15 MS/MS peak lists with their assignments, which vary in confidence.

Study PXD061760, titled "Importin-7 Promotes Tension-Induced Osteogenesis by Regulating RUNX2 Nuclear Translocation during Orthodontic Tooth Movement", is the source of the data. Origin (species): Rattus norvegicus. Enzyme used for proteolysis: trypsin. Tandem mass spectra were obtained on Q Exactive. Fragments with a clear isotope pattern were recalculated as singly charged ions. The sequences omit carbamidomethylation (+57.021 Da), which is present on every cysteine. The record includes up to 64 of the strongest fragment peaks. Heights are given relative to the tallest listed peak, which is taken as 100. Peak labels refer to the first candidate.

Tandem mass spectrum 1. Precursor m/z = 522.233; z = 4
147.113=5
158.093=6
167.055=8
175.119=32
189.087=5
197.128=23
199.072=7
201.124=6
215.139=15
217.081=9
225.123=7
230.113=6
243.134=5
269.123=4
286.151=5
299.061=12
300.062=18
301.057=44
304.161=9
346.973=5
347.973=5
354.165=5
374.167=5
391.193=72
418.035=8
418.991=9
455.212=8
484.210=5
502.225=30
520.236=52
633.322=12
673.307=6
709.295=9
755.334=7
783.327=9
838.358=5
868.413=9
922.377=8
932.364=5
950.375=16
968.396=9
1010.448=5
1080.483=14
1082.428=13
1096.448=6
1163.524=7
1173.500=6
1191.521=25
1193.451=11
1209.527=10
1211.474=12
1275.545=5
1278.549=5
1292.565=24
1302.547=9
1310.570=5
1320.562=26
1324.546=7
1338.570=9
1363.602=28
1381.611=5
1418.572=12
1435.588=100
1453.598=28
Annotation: y1-NH3 at 158.093, y1 at 175.119, int ES-CO at 189.087, int ES-H2O at 199.072, int IS at 201.124, a2 at 215.139, int ES at 217.081, b2-H2O at 225.123, int TQ at 230.113, b2 at 243.134, y2-H2O at 286.151, y2 at 304.161, b3-H2O at 354.165, y3-NH3 at 374.167, y3 at 391.193, b4-H2O at 455.212, y4-H2O at 502.225, y4 at 520.236, y5 at 633.322, b8-H2O at 950.375, b8 at 968.396, b10-H2O at 1191.521, b10 at 1209.527, a11 at 1310.570, b11-H2O at 1320.562, b11 at 1338.570, b12-H2O at 1435.588, b12 at 1453.598
First choice: ELETQISELQEDLESER with a calcium ion in place of two protons (+37.947 Da) (unlocalised)
Reliability: probable

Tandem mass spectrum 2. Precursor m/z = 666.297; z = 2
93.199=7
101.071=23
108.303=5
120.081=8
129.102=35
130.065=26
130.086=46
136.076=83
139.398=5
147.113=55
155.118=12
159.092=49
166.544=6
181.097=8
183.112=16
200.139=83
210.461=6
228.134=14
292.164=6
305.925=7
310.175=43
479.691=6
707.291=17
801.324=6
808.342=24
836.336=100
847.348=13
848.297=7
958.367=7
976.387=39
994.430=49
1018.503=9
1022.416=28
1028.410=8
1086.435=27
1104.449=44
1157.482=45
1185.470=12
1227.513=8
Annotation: immonium Q at 101.071, y1-H2O at 129.102, y1-NH3 at 130.086, immonium Y at 136.076, y1 at 147.113, immonium W at 159.092, a2 at 200.139, b2 at 228.134, y2-H2O at 292.164, y2 at 310.175, y7-H2O 2+ at 479.691, b6 at 707.291, a7 at 808.342, b7 at 836.336, y6 at 847.348, y7-H2O at 958.367, y7 at 976.387, b8 at 1022.416, y8-H2O at 1086.435, y8 at 1104.449, a9 at 1157.482, b9 at 1185.470
First choice: NLQEAEEWYK + a sodium ion in place of a proton (+21.982 Da) (site open)
Reliability: probable

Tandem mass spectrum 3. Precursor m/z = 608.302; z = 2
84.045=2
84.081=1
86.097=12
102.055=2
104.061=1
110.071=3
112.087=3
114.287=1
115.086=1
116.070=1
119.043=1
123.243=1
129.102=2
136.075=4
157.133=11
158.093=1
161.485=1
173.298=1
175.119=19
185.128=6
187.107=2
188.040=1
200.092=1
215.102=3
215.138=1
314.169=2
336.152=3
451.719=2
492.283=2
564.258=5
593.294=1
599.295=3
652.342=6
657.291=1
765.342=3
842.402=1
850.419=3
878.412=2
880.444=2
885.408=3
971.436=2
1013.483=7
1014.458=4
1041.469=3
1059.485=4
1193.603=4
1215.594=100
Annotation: immonium L/I at 86.097, immonium R-NH3 at 112.087, immonium Y at 136.075, a2 at 157.133, y1-NH3 at 158.093, y1 at 175.119, b2 at 185.128, b3 at 336.152, b5 at 564.258, prec-H2O 2+ at 599.295, y5 at 652.342, b7 at 765.342, a8 at 850.419, b8 at 878.412, y7 at 880.444, y8-H2O at 1013.483, y8-NH3 at 1014.458, b9 at 1041.469, prec at 1215.594
First choice: ALELDSNLYR, carrying a sodium ion in place of a proton (+21.982 Da) at an undetermined site
Reliability: probable

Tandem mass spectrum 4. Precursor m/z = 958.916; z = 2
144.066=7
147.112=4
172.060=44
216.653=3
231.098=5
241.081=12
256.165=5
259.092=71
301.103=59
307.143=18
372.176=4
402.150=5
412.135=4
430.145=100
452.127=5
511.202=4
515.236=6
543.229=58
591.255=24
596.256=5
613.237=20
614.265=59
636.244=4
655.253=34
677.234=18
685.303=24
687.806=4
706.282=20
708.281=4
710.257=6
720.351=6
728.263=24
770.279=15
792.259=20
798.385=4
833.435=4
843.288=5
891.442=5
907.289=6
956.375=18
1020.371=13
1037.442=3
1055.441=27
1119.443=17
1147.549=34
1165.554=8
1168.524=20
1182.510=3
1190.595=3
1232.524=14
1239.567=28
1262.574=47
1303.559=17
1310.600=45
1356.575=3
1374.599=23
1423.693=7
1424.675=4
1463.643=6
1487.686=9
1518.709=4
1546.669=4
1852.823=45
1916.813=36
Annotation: nothing assigned
First choice: none found

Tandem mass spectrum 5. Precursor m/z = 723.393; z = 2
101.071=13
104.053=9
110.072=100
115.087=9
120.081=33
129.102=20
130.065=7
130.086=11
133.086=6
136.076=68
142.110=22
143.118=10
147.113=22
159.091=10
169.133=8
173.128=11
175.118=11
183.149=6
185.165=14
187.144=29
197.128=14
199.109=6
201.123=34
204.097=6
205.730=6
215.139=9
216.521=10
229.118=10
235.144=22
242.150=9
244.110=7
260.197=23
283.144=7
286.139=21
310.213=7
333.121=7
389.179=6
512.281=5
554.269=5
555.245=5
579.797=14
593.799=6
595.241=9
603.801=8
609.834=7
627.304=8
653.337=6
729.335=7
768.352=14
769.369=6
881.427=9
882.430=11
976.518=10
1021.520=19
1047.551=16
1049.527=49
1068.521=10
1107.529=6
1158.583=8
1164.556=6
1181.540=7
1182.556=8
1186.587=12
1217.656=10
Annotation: immonium H at 110.072, immonium F at 120.081, y1-H2O at 129.102, y1-NH3 at 130.086, y1 at 147.113, a2 at 201.123, b2 at 229.118, int GLA at 242.150, y2 at 260.197, b3 at 286.139, b11 2+ at 593.799, b7 at 768.352, b8 at 881.427, y8 at 976.518, y9 at 1047.551, b10 at 1049.527, a11 at 1158.583, b11 at 1186.587, y11 at 1217.656
First choice: DLGLAFEIPAHIK with a sodium ion in place of a proton (+21.982 Da) (unlocalised)
Reliability: probable

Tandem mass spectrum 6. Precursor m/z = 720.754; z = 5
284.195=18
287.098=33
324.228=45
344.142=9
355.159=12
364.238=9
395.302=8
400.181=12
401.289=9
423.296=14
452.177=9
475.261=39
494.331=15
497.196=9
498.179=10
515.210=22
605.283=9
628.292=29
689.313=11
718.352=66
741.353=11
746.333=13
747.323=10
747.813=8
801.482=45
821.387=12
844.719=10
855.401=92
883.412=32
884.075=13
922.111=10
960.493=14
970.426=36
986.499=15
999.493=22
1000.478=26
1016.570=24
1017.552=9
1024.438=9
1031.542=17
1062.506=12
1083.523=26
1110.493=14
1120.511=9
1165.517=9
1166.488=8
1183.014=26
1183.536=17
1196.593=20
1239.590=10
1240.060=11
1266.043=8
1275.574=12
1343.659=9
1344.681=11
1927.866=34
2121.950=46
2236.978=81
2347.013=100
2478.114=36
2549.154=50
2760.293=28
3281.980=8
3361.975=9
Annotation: int LVA at 284.195, int DGN at 287.098, int IPL at 324.228, b3 at 344.142, int LDGN at 400.181, int PLLV at 423.296, y4 at 475.261, int PLLVA at 494.331, b5-H2O at 497.196, b5-NH3 at 498.179, b5 at 515.210, b6 at 628.292, y7 at 718.352, y20 3+ at 746.333, y8 at 855.401, y24 3+ at 883.412, y9 at 970.426, y18-NH3 2+ at 1024.438, y10 at 1083.523, y20-NH3 2+ at 1110.493, y21 2+ at 1183.014, y11 at 1196.593, y12 at 1343.659, y17 at 1927.866, y19 at 2121.950, y20 at 2236.978, y21-H2O at 2347.013, y22 at 2478.114, y23 at 2549.154
First choice: DLDGNIPLLVAIQN[Deamidated]GHSEACHFLLDHGADVNSR picked at isotope +1
Reliability: probable
Order not fixed by the main ion series: D1-D3, G4-N5, P7-L9, G15-H16, S17-H21, G27-D29, V30-R33

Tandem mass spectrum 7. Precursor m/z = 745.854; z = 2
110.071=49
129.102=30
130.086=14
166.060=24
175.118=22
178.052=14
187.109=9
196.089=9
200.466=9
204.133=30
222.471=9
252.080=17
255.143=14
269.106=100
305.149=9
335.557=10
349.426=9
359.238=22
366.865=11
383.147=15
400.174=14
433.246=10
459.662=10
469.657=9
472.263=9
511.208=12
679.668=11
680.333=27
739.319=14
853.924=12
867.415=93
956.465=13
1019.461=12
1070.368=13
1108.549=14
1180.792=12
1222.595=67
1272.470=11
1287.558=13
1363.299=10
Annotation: immonium H at 110.071, y1-H2O at 129.102, y1-NH3 at 130.086, y2-NH3 at 187.109, y2 at 204.133, b2 at 269.106, b3 at 383.147, b4 at 511.208, y12 2+ at 680.333, y8 at 867.415, y10 at 1108.549, y11 at 1222.595, b11 at 1287.558
First choice: MHNQIPQITSDGK with a sodium ion in place of a proton (+21.982 Da); the site is not settled
Reliability: probable

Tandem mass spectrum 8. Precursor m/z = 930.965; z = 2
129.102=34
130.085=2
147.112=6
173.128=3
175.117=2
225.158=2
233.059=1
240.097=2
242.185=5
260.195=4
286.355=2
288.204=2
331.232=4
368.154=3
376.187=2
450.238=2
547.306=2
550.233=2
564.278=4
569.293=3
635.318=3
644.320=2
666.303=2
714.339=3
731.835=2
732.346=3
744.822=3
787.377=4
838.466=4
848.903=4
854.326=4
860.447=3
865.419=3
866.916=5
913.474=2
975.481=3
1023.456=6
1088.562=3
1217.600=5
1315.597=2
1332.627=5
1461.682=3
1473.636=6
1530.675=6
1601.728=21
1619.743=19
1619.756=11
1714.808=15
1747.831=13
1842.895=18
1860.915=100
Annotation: y1-H2O at 129.102, y1-NH3 at 130.085, y1 at 147.112, b2-NH3 at 225.158, b2 at 242.185, y2 at 260.195, y3 at 331.232, y5 at 569.293, b6 at 644.320, y6-H2O at 714.339, y6 at 732.346, b15-H2O 2+ at 848.903, y7 at 860.447, y15-H2O 2+ at 865.419, y8 at 975.481, y9 at 1088.562, y10 at 1217.600, y11-NH3 at 1315.597, y11 at 1332.627, y12 at 1461.682, b13 at 1530.675, b14 at 1601.728, y14 at 1619.743, b15 at 1714.808, y15 at 1747.831, prec at 1860.915
First choice: LKGTEDELDKYSEALK with a sodium ion in place of a proton (+21.982 Da); the site is not settled
Reliability: probable

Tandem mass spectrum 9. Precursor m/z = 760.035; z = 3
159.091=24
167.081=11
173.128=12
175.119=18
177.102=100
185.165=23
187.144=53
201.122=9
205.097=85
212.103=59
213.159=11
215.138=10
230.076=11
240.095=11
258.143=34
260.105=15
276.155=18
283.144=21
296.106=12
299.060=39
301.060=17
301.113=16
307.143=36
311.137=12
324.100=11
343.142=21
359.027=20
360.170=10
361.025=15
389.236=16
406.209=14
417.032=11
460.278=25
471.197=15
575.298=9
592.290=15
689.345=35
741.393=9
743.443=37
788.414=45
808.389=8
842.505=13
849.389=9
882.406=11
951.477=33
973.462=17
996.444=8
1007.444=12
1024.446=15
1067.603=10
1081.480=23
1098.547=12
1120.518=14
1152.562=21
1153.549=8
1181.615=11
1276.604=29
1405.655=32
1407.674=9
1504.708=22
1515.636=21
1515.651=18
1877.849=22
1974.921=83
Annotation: a2 at 177.102, b2 at 205.097, int PN at 212.103, int ND at 230.076, y2-H2O at 258.143, int MQ at 260.105, y2 at 276.155, int FY-CO at 283.144, int NDA at 301.113, int FY at 311.137, int PNM at 343.142, y3 at 389.236, y4 at 460.278, y5 at 575.298, y6 at 689.345, y7 at 788.414, y14-NH3 2+ at 808.389, y15 2+ at 882.406, y8 at 951.477, b9-NH3 at 1007.444, b9 at 1024.446, b10 at 1081.480, y9 at 1098.547, y12 at 1405.655, y13 at 1504.708, y16 at 1877.849, y17 at 1974.921
First choice: GFVPNMQVEGVFYVNDALEK with a sodium ion in place of a proton (+21.982 Da); the site is not settled
Reliability: probable

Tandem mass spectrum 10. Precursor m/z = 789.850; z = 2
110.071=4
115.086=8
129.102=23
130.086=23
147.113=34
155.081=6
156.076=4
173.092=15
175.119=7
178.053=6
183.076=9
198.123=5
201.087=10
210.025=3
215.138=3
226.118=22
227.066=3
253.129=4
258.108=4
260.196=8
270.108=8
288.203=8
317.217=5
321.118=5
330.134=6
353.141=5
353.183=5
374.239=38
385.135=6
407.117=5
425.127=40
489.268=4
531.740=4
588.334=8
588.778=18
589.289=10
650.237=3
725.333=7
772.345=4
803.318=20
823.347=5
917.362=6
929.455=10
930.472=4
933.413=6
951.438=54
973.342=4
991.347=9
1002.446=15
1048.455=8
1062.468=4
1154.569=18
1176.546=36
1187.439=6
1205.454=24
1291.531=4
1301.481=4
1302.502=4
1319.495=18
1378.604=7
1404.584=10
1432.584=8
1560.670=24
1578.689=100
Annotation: y1-H2O at 129.102, y1-NH3 at 130.086, y1 at 147.113, a2 at 173.092, b2-H2O at 183.076, int PQ-CO at 198.123, b2 at 201.087, int PQ at 226.118, y2 at 260.196, b3-H2O at 270.108, y3 at 317.217, y4 at 374.239, b4-H2O at 385.135, y5 at 489.268, y10-NH3 2+ at 531.740, y6 at 588.334, y11 2+ at 588.778, y14 2+ at 725.333, y9 at 951.438, b9-H2O at 973.342, y10-NH3 at 1062.468, y11 at 1176.546, b11-H2O at 1187.439, b11 at 1205.454, b13-H2O at 1301.481, b13 at 1319.495, y13 at 1378.604, a14 at 1404.584, b14 at 1432.584, prec at 1578.689
First choice: EASDPQPEDVDGGLK plus a sodium ion in place of a proton (+21.982 Da), site not determined
Reliability: probable

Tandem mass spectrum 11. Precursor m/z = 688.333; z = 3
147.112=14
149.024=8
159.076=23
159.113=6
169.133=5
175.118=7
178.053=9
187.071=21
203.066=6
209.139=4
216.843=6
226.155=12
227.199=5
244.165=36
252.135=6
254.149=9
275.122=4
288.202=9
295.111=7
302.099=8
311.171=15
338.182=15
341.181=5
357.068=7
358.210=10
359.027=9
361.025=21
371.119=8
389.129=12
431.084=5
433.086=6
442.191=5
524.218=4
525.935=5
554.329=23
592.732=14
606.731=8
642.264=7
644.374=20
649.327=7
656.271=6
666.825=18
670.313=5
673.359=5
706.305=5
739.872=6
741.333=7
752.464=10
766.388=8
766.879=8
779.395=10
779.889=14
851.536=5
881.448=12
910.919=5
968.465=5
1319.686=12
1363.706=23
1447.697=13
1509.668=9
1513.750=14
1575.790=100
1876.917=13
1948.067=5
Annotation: y1 at 147.112, a2 at 159.076, b2 at 187.071, int DS at 203.066, y2-H2O at 226.155, y2 at 244.165, int HH at 275.122, b3 at 302.099, int PVN at 311.171, int TVH at 338.182, y3-NH3 at 341.181, y3 at 358.210, b4-H2O at 371.119, b4 at 389.129, y5 at 554.329, b11 2+ at 606.731, b12 2+ at 656.271, y13 2+ at 739.872, y7 at 752.464, y14-H2O 2+ at 779.395, y14-NH3 2+ at 779.889, y8 at 851.536, y16 2+ at 881.448, b14 at 1509.668, y14 at 1575.790, y17 at 1876.917
First choice: GEDSVPDTVHHVVVPVNPK with a calcium ion in place of two protons (+37.947 Da) (unlocalised)
Reliability: probable

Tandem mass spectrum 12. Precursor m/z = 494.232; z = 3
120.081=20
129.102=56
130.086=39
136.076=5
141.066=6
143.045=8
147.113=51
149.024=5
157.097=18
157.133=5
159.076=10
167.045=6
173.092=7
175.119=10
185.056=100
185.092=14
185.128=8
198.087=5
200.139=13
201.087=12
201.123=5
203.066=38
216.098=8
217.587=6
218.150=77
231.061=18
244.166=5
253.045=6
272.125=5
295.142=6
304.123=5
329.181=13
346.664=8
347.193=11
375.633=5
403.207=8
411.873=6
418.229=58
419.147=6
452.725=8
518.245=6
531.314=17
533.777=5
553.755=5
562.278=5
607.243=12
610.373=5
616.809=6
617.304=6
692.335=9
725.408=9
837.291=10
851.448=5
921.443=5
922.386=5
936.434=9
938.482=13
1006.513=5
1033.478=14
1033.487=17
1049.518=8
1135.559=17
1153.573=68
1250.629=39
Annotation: nothing assigned
First choice: no confident match

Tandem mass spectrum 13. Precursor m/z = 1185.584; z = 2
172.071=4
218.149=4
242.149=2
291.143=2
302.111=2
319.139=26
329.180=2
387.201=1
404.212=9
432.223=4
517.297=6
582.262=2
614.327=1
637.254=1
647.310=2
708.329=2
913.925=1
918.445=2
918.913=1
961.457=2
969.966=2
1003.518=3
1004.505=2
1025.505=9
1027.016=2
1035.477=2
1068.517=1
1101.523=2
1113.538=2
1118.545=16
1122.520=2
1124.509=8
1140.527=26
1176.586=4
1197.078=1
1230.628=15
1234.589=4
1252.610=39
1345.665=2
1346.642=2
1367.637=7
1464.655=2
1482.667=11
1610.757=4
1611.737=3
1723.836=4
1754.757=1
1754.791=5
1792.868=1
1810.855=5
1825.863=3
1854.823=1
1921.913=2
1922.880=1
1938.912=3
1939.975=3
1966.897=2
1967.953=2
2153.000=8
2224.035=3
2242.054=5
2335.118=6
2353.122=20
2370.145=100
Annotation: b2 at 172.071, y2 at 218.149, int IQ at 242.149, a3 at 291.143, b3-NH3 at 302.111, b3 at 319.139, y3-H2O at 329.180, y4 at 404.212, b4 at 432.223, y5 at 517.297, b6 at 647.310, b17-NH3 2+ at 918.913, y18-NH3 2+ at 961.457, y18 2+ at 969.966, b9 at 1003.518, b10-H2O at 1122.520, b10 at 1140.527, y12 at 1230.628, y13 at 1367.637, y14-H2O at 1464.655, y14 at 1482.667, y15 at 1610.757, y16 at 1723.836, b16 at 1754.791, y17-H2O at 1792.868, y18-NH3 at 1921.913, b20 at 2153.000, b21 at 2224.035, prec at 2370.145
First choice: NGFIQSLKDDPSQSTNVLGEAK + a sodium ion in place of a proton (+21.982 Da) (site open)
Reliability: probable

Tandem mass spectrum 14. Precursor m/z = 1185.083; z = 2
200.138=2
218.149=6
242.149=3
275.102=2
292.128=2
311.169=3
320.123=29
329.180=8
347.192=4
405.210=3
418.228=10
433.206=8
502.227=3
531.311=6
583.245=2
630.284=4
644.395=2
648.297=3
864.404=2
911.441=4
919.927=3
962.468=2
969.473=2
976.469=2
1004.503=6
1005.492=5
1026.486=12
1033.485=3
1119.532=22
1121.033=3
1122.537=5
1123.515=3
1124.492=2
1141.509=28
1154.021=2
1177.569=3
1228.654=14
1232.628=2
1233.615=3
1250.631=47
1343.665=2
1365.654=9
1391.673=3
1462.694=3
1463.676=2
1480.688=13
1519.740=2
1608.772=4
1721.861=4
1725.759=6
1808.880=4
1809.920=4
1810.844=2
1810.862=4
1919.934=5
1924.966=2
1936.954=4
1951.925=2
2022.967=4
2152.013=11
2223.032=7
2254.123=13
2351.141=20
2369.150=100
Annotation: a4 at 405.210, b4 at 433.206, b9 at 1004.503, y18-H2O 2+ at 1033.485, b10 at 1119.532, y11-H2O at 1232.628, y11-NH3 at 1233.615, y11 at 1250.631, y12 at 1365.654, y13-H2O at 1462.694, y13-NH3 at 1463.676, y13 at 1480.688, y17-NH3 at 1919.934, y17 at 1936.954, b20 at 2223.032, prec at 2369.150
First choice: ATLM[Oxidation]IETIDDHDVKTSKANTK + a sodium ion in place of a proton (+21.982 Da) (site open)
Reliability: possible

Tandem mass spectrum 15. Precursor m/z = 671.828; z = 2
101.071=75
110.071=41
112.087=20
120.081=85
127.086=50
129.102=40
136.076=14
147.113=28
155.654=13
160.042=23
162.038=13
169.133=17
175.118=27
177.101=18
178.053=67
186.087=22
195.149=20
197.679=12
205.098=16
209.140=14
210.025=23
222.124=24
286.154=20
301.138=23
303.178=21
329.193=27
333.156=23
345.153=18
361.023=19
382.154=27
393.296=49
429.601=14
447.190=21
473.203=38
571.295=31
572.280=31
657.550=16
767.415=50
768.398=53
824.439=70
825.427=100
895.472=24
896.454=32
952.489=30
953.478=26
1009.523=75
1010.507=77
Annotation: immonium Q at 101.071, immonium R-NH3 at 112.087, immonium F at 120.081, y1 at 175.118, a2 at 177.101, int GGA at 186.087, b2 at 205.098, y3 at 329.193, b3 at 333.156, y6 at 572.280, y8 at 768.398, y9 at 825.427, y10 at 896.454, y11 at 953.478, y12 at 1010.507
First choice: FGQGGAGPVGGQ[Deamidated]GPR
Reliability: likely